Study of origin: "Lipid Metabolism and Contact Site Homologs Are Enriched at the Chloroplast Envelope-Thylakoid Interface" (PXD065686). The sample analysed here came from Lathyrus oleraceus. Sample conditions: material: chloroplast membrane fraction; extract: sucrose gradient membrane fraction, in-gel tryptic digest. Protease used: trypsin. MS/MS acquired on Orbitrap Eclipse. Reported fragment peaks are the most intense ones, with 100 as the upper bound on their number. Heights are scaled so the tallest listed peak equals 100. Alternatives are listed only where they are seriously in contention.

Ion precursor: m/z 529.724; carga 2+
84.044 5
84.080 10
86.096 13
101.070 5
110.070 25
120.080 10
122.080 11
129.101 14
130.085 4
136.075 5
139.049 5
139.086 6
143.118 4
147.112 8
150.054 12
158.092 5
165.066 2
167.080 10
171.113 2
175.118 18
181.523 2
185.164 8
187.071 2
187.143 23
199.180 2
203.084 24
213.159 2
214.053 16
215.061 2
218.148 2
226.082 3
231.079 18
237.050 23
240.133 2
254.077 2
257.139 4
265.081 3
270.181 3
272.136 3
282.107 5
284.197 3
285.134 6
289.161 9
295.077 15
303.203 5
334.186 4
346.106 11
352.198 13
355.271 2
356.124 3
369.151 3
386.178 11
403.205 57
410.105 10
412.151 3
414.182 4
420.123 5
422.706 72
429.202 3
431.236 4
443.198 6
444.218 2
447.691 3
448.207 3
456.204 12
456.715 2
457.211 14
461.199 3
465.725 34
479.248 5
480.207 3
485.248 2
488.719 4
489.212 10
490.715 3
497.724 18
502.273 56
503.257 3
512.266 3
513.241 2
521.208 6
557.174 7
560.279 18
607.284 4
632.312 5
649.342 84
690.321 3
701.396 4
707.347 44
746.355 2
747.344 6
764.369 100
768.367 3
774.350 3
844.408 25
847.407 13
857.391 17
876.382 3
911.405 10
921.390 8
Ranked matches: {"M(ox)M(ox)DFVNNR": 0.99}
Modifications: oxidation on M1 and oxidation on M2 | Formula: C42H67N13O15S2 | Calculated mass: 1057.4321 Da | Share of listed intensity explained: 44% | Backbone bonds with an ion: 7 of 7 | Neutral mass: 1057.433 Da
Fragment annotation: 120.08 [imm. F], 158.09 [y(1)-NH3], 175.12 [y(1)], 231.08 [b(2)-CH4SO], 272.14 [y(2)-NH3], 289.16 [y(2)], 295.08 [b(2)], 346.11 [b(3)-CH4SO], 386.18 [y(3)-NH3], 403.21 [y(3)], 410.11 [b(3)], 447.69 [y(7)-NH3++], 456.20 [y(7)++], 485.25 [y(4)-NH3], 497.72 [prec-CH4SO++], 502.27 [y(4)], 521.21 [prec-NH3++], 557.17 [b(4)], 632.31 [y(5)-NH3], 649.34 [y(5)], 746.36 [y(6)-H2O], 747.34 [y(6)-NH3], 764.37 [y(6)], 847.41 [y(7)-CH4SO], 911.41 [y(7)]